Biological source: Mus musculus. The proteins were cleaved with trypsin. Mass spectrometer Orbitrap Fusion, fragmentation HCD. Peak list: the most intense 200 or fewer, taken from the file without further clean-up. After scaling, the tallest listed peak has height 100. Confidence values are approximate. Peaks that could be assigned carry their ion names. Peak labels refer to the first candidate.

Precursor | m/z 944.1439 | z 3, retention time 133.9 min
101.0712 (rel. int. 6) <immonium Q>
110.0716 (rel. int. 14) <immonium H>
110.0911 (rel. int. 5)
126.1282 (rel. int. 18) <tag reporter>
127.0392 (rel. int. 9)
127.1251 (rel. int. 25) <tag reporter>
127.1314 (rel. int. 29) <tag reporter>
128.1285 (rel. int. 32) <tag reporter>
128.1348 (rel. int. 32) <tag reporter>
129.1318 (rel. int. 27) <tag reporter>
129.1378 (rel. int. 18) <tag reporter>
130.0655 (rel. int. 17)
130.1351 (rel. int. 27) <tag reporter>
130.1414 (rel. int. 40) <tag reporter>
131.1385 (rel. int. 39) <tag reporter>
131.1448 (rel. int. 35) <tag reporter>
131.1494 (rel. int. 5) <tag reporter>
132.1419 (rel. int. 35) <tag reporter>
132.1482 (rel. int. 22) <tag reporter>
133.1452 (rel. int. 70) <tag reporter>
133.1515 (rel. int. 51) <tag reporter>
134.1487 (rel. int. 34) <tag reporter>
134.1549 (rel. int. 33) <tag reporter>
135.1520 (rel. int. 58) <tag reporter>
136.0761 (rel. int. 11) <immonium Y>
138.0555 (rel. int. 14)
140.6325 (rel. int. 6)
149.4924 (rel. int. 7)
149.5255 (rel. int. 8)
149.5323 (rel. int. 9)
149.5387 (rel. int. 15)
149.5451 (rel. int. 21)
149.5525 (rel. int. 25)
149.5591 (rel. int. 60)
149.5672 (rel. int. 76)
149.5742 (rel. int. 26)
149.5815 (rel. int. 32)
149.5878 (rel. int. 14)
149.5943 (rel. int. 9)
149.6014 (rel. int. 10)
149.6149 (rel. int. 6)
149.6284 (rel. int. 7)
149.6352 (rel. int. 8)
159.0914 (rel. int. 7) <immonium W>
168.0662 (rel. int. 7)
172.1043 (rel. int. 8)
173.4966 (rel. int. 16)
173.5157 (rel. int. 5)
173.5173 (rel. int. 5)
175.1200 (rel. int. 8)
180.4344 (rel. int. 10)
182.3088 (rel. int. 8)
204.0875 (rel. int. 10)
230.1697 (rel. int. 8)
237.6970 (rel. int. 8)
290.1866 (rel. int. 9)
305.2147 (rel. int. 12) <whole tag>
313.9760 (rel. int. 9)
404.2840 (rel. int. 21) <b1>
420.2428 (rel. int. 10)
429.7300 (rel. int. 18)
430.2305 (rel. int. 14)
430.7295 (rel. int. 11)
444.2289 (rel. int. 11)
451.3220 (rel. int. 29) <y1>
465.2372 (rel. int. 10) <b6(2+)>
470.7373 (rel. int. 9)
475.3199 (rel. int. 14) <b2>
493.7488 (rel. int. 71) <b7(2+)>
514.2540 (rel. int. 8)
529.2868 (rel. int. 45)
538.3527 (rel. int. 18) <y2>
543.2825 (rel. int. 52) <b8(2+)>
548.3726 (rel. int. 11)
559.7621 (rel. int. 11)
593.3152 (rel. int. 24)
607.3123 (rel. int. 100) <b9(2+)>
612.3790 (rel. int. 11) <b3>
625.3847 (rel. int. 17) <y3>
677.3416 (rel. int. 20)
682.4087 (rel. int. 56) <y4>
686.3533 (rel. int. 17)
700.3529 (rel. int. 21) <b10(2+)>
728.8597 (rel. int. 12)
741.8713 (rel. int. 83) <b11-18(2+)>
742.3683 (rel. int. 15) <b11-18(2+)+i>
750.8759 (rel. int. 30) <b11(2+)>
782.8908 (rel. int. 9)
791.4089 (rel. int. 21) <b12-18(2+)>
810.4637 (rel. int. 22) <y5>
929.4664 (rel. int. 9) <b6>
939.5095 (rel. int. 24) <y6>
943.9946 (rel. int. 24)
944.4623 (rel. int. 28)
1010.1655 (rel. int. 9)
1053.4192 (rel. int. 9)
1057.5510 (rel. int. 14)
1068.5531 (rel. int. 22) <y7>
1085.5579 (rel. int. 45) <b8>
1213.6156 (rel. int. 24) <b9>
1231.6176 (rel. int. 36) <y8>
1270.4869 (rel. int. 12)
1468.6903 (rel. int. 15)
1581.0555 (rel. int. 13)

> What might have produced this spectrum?
[TMTpro]-VAHSDDGVQWTVYEEQGSSK[TMTpro]
Confidence: 99%